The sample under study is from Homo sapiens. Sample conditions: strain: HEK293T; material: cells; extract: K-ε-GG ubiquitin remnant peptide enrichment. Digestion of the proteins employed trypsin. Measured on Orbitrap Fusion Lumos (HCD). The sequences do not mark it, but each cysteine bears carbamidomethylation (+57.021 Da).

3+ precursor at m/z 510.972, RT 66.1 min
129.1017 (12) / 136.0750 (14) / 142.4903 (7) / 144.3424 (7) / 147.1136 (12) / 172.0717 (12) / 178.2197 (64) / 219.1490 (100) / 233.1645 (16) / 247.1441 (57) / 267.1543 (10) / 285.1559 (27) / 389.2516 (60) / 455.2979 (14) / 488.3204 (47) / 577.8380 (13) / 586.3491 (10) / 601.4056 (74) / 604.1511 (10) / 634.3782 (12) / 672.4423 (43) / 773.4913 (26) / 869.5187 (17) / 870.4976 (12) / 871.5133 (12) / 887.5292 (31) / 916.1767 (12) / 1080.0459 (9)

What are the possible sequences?
  VFIGNLNTALVK[+114.0429]K	fairly high
  VFIGNLNTAIVK[+114.0429]K	very low

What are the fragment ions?
y1-H2O (129.1017), y1 (147.1136), internal-GN (172.0717), a2 (219.1490), b2 (247.1441), internal-IGN (285.1559), y2 (389.2516), internal-LVK[+114.0429] (455.2979), y3 (488.3204), y10^2 (586.3491), y4 (601.4056), y11-NH3^2 (634.3782), y5 (672.4423), y6 (773.4913), y7-H2O (869.5187), y7 (887.5292)

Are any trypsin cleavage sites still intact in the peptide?
Missed sites: 0.

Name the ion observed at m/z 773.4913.
m/z 773.4913 is labelled y6, which refers to the last 6 residues (TALVKK), charge 1+.

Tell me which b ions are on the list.
b2.

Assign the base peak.
m/z 219.1490: a2, the first 2 residues (VF), charge 1+, minus CO.